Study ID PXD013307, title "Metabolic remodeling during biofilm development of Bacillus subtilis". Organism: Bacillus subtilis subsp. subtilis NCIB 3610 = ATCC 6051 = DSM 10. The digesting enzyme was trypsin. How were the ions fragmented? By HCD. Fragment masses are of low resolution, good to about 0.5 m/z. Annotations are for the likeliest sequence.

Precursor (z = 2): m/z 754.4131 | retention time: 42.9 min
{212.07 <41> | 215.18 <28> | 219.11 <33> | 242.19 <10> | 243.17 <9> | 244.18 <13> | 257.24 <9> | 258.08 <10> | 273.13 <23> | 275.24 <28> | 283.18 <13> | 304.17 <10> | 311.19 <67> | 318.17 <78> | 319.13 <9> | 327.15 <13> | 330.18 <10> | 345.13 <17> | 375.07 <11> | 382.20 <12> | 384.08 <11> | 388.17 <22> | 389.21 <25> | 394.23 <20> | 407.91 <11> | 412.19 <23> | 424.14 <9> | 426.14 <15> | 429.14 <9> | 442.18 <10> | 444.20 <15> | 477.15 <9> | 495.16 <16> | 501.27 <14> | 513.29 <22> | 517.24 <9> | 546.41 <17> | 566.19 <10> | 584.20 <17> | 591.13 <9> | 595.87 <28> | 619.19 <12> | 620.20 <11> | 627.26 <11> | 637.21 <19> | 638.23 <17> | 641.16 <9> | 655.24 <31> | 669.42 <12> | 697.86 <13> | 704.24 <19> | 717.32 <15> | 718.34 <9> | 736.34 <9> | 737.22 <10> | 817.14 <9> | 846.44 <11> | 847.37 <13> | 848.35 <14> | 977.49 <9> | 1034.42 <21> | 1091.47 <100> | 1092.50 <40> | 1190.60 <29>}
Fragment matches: 258.08 (y2-NH3) | 275.24 (y2) | 318.17 (b3) | 388.17 (y3) | 389.21 (a4) | 501.27 (y4) | 513.29 (b6-H2O) | 546.41 (y10^2) | 595.87 (y11^2) | 669.42 (y12^2) | 697.86 (y13^2) | 717.32 (y6) | 718.34 (y6 isotope) | 846.44 (y7) | 977.49 (y8) | 1034.42 (y9) | 1091.47 (y10) | 1092.50 (y10 isotope) | 1190.60 (y11)
Best candidate: IGFVGGMESELIKK (0.99)
Formula: C68H114N16O20S; Monoisotopic mass: 1506.8116 Da; Error: +0.0 ppm; Intensity explained: 41%; Bond coverage: 11 of 13; From protein: ABC transporter guanosine-binding protein NupN (nupN, O05252); Protein positions: 167-180; Protein's organism: Bacillus subtilis; Measured neutral mass: 1506.812 Da; Order taken from the database: S9-E10